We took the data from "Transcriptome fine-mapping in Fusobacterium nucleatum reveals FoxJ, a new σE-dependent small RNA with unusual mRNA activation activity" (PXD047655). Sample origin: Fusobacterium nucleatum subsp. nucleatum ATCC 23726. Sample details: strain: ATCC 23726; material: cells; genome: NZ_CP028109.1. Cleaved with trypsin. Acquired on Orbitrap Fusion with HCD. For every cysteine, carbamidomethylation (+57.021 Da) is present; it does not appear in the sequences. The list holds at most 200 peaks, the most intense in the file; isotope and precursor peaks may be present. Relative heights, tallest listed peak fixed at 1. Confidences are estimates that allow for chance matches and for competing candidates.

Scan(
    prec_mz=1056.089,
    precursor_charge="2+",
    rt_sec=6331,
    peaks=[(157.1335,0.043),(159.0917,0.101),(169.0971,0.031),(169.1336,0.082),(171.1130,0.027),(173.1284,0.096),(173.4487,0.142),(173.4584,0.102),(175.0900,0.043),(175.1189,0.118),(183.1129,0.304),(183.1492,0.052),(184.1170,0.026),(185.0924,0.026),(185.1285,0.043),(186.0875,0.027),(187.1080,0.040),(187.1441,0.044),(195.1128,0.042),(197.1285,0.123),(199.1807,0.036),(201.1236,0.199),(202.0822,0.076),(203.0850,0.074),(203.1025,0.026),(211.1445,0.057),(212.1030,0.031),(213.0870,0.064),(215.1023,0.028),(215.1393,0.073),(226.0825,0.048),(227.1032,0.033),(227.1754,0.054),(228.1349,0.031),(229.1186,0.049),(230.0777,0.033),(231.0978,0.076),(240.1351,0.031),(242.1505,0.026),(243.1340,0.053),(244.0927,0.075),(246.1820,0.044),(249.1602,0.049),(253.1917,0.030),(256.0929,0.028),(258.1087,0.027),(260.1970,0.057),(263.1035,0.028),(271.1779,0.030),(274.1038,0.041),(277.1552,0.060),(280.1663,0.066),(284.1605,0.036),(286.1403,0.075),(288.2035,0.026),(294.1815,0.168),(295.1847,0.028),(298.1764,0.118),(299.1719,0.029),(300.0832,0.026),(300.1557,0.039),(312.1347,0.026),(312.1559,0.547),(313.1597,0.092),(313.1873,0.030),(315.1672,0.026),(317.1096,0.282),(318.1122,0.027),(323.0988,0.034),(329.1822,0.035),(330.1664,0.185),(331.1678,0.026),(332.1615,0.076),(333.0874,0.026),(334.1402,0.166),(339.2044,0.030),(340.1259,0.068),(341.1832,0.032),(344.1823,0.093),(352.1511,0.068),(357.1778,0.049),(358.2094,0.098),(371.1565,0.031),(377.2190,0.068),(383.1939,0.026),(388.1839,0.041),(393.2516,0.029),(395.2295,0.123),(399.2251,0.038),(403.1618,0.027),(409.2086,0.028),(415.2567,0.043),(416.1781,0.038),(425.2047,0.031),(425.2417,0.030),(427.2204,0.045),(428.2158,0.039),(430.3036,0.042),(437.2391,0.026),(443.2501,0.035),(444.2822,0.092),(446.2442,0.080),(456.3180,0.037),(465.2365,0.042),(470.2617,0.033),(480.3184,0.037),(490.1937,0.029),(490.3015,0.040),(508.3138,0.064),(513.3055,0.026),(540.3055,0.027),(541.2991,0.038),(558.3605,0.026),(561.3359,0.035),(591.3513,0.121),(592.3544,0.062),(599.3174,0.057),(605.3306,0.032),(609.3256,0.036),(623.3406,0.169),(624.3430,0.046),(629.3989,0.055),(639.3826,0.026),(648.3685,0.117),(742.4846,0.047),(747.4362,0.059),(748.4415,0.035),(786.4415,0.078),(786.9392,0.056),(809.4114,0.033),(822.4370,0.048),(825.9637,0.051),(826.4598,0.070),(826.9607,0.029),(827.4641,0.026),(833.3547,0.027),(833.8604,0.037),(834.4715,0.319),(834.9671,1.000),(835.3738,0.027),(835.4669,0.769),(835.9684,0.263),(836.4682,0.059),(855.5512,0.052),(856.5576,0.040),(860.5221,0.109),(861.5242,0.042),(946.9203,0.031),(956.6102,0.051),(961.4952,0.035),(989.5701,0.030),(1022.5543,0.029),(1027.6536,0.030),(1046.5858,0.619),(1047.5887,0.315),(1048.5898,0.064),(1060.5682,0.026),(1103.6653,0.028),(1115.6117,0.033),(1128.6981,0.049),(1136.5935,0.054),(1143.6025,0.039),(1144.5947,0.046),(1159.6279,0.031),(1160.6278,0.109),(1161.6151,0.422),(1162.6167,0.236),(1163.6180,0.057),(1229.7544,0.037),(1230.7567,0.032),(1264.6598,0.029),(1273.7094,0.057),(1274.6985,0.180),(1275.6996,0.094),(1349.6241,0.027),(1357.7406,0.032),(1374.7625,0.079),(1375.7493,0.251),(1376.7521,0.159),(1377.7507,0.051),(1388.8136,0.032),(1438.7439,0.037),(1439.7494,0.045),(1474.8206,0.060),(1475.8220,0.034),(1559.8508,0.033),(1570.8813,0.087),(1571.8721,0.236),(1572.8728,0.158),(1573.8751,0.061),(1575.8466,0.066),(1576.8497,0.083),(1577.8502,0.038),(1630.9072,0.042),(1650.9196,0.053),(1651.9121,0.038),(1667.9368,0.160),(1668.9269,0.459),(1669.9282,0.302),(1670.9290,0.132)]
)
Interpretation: VTELPPVTLDGELVSSSVIR
ID confidence: 99%
Chemical formula: C93H159N23O32
Calculated monoisotopic mass: 2110.1522 Da
Bond coverage: 16 of 19
Source protein: Riboflavin biosynthesis protein (DNF10_08645, A0A323TTQ6)
Residues: 149-168
Fragment ions:
* 169.0971 = int. VS-H2O
* 169.1336 = int. PV-CO
* 173.1284 = a2+
* 175.1189 = y1+
* 183.1129 = b2-H2O+
* 183.1492 = int. LP-CO
* 184.1170 = b2-H2O+ M+1
* 187.1080 = int. VS
* 187.1441 = int. TL-CO
* 195.1128 = int. PP
* 197.1285 = int. PV
* 201.1236 = b2+
* 203.1025 = int. TE-CO
* 211.1445 = int. LP
* 213.0870 = int. TE-H2O
* 215.1393 = int. TL
* 229.1186 = int. LD
* 231.0978 = int. TE
* 243.1340 = int. EL
* 271.1779 = y2-NH3+
* 280.1663 = int. PVT-H2O
* 286.1403 = int. LDG
* 288.2035 = y2+
* 294.1815 = int. PPV
* 295.1847 = int. PPV M+1
* 298.1764 = int. PVT
* 300.1557 = int. GEL
* 312.1559 = b3-H2O+
* 313.1597 = b3-H2O+ M+1
* 330.1664 = b3+
* 331.1678 = b3+ M+1
* 344.1823 = int. TEL
* 395.2295 = int. PPVT
* 399.2251 = int. GELV
* 415.2567 = a4+
* 425.2417 = b4-H2O+
* 437.2391 = int. ELPP
* 443.2501 = b4+
* 508.3138 = int. PPVTL
* 540.3055 = b5+
* 561.3359 = y5+
* 623.3406 = int. PPVTLD
* 624.3430 = int. PPVTLD M+1
* 648.3685 = y6+
* 747.4362 = y7+
* 748.4415 = y7+ M+1
* 786.4415 = y15++
* 786.9392 = y15++ M+1
* 825.9637 = y16-H2O++
* 826.4598 = y16-NH3++
* 826.9607 = y16-NH3++ M+1
* 827.4641 = y16-NH3++ M+2
* 834.9671 = y16++
* 835.4669 = y16++ M+1
* 835.9684 = y16++ M+2
* 836.4682 = y16++ M+3
* 860.5221 = y8+
* 861.5242 = y8+ M+1
* 989.5701 = y9+
* 1046.5858 = y10+
* 1047.5887 = y10+ M+1
* 1048.5898 = y10+ M+2
* 1143.6025 = y11-H2O+
* 1144.5947 = y11-NH3+
* 1161.6151 = y11+
* 1162.6167 = y11+ M+1
* 1163.6180 = y11+ M+2
* 1274.6985 = y12+
* 1275.6996 = y12+ M+1
* 1357.7406 = y13-H2O+
* 1375.7493 = y13+
* 1376.7521 = y13+ M+1
* 1377.7507 = y13+ M+2
* 1474.8206 = y14+
* 1475.8220 = y14+ M+1
* 1571.8721 = y15+
* 1572.8728 = y15+ M+1
* 1573.8751 = y15+ M+2
* 1650.9196 = y16-H2O+
* 1651.9121 = y16-H2O+ M+1
* 1668.9269 = y16+
* 1669.9282 = y16+ M+1
* 1670.9290 = y16+ M+2